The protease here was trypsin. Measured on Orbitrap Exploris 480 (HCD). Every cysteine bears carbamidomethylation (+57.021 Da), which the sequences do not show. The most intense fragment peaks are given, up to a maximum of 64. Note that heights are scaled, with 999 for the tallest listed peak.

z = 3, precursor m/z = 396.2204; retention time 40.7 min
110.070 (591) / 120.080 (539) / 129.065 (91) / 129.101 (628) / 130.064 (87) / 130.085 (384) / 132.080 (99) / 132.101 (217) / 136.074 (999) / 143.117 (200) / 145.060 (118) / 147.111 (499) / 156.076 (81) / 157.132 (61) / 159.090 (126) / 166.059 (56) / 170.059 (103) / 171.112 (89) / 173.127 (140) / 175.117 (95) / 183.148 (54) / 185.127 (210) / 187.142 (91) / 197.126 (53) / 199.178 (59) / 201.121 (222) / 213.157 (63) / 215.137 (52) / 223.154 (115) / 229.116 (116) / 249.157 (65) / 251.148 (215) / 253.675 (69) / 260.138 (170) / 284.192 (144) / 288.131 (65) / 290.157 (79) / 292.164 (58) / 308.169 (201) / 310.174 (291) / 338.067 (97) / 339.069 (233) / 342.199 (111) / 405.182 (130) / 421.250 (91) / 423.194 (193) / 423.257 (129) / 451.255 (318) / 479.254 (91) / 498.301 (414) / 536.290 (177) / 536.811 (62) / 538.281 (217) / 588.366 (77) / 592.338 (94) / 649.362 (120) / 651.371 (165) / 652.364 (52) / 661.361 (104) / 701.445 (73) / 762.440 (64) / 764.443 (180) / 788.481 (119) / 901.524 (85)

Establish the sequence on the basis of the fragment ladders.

The neutral mass calculated from the precursor m/z 396.2204 and charge 3+ is 1185.639 Da.

The y series is read from the C-terminus and starts from water plus a proton (19.018):
y1 147.111: +128.093 = K
y2 310.174: +163.063 = Y
y3 423.257: +113.083 = L/I
y4 538.281: +115.024 = D
y5 651.371: +113.090 = L/I
y6 764.443: +113.072 = L/I
Going from the last y ion to the whole peptide (MH+): 422.20 = unidentified residues

b series, reading in from the N-terminus, initial value a proton (1.007):
b(n) 423.194: +422.187 = unidentified residues
b(n) 649.362: +226.168 = possibly L/I + L/I

These steps get as far as {422.187}LLDLYK, leaving the gaps open. Each L may be isoleucine.

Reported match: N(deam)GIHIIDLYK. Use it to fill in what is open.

422.187 = N(deam)GIH (calculated 422.191)
The whole peptide comes to 1185.639 Da, against 1185.639 measured.

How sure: 95%
Labelled peaks: 110.070 [imm H], 129.101 [y1-18], 130.085 [y1-17], 136.074 [imm Y], 143.117 [int. GI-28], 145.060 [a2], 147.111 [y1], 171.112 [int. GI], 201.121 [int. ID-28], 223.154 [int. IH-28], 229.116 [int. ID], 251.148 [int. IH], 292.164 [y2-18], 308.169 [int. GIH], 310.174 [y2], 342.199 [int. IID], 405.182 [b4-18], 421.250 [int. GIHI], 423.194 [b4], 423.257 [y3], 451.255 [y7^2], 479.254 [int. HIID], 538.281 [y4], 649.362 [b6], 651.371 [y5], 764.443 [y6]